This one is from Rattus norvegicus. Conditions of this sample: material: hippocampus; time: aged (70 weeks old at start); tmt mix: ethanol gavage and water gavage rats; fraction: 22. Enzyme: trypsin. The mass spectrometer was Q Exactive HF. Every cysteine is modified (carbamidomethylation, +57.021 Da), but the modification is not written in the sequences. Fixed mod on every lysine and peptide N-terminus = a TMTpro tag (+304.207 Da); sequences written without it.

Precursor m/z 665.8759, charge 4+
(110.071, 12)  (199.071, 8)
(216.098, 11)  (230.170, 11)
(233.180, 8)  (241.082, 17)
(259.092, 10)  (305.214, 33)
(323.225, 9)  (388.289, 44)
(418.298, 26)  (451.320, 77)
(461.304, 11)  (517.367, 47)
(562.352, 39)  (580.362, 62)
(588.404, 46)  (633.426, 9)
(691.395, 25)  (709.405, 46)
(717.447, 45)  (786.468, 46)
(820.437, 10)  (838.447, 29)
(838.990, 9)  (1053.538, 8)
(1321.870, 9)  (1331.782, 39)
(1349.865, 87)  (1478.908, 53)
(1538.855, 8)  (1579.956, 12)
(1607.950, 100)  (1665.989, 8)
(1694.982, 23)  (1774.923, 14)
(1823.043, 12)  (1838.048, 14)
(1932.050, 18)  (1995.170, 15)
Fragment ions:
- int. SQ, 216.098
- int. EE-18, 241.082
- int. EE, 259.092
- tag ion, 305.214
- b1, 418.298
- y1, 451.320
- b2, 517.367
- y2-18, 562.352
- y2, 580.362
- b3, 588.404
- int. SLK, 633.426
- y3-18, 691.395
- y3, 709.405
- b4, 717.447
- b5-18, 786.468
- y4-18, 820.437
- y4, 838.447
- b10-18(2+), 838.990
- y6, 1053.538
- a7, 1321.870
- b7, 1349.865
- b8, 1478.908
- a9, 1579.956
- b9, 1607.950
- b10, 1694.982
- b11, 1823.043
Proposed peptide: LVAESLKEESQEEEK
ID confidence: 99%
Modified residues: only the fixed ones
Mass error: +0.3 ppm
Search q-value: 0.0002
Protein match: Anoctamin (Ano10, A0ABK0LE79)
Location: 798-812
Neutral mass: 2659.474 Da
Stretches of unproven order: S5-K7